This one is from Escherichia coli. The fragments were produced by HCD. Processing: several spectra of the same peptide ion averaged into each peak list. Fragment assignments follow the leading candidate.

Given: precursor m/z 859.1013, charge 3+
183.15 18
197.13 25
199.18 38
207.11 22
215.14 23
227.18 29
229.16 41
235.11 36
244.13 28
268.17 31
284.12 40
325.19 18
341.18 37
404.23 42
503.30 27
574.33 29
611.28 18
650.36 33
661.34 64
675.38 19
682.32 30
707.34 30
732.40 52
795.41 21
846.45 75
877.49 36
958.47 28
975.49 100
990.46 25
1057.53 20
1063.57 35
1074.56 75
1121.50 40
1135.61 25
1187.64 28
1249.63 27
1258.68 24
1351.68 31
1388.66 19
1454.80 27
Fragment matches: internal PV at 197.13; a2+ at 199.18; b2+ at 227.18; internal PVA at 268.17; internal PGE at 284.12; y3+ at 404.23; y4+ at 503.30; y5+ at 574.33; internal PGEMPV at 611.28; y6+ at 675.38; b6+ at 707.34; y7+ at 732.40; y8+ at 846.45; y9-NH3+ at 958.47; y9+ at 975.49; b9+ at 990.46; y10-NH3+ at 1057.53; y10+ at 1074.56; b10+ at 1121.50; y11+ at 1187.64; y12+ at 1258.68; b13+ at 1388.66; y14+ at 1454.80
Matches:
1) LIEYGMPGEMPVAIVENGTAVTQR	0.99
Calculated mass: 2574.2822 Da | Bonds covered: 14 of 23 | Order taken from the database: E3-M6, P7-E9, P11-V12, T22-R24